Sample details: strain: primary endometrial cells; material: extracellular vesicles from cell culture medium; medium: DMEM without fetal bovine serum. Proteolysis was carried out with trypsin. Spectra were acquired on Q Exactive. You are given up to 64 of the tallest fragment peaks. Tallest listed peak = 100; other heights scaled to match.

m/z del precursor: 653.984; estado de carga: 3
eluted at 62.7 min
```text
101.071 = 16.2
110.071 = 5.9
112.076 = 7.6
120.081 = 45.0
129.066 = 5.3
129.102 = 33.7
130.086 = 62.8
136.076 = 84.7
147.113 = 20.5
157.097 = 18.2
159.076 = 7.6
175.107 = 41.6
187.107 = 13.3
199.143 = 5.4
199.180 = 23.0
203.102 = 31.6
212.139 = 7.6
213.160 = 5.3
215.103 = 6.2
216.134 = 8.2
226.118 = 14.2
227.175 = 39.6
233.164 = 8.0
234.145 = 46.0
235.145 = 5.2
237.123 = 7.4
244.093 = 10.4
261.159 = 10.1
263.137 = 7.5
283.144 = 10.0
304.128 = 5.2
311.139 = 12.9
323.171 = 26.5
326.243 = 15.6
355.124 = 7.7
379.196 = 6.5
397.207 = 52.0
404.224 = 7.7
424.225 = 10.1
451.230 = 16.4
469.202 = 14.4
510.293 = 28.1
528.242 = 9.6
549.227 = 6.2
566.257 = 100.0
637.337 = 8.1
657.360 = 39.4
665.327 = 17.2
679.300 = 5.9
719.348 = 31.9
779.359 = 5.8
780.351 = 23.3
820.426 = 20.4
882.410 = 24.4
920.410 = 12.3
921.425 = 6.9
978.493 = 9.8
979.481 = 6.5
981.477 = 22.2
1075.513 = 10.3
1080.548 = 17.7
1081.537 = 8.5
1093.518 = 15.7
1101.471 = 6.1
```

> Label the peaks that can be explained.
{"147.113": "y1+ +K", "234.145": "y2+ +S", "510.293": "y4+ +LY", "657.360": "y5+ +F", "820.426": "y6+ +Y", "978.493": "y8+ +GT", "1093.518": "y9+ +D", "203.102": "b2+ +TT", "397.207": "b4+ +PP", "129.102": "y1-H2O+", "130.086": "y1-NH3+", "216.134": "y2-H2O+", "1075.513": "y9-H2O+", "921.425": "y16-NH3++", "379.196": "b4-H2O+", "175.107": "a2+", "159.076": "int(GT)", "187.107": "int(DV-CO)", "215.103": "int(DV)", "226.118": "int(PQ)", "233.164": "int(FL-CO)", "244.093": "int(QD)", "261.159": "int(FL)", "283.144": "int(YF-CO)", "311.139": "int(YF)", "323.171": "int(PPQ)", "424.225": "int(YFL)", "451.230": "int(PPQQ)", "469.202": "int(PQQD)", "566.257": "int(PPQQD)", "665.327": "int(PPQQDV)", "101.071": "imm(Q)", "120.081": "imm(F)", "136.076": "imm(Y)"}

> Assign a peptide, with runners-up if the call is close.
  TTPPQQDVDGTYFLYSK, confident

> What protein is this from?
Ig-like domain-containing protein (A0A8D0N658), residues 567 to 583 (other genes whose proteins hold it: 22).

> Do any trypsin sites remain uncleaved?
Missed cleavages: none.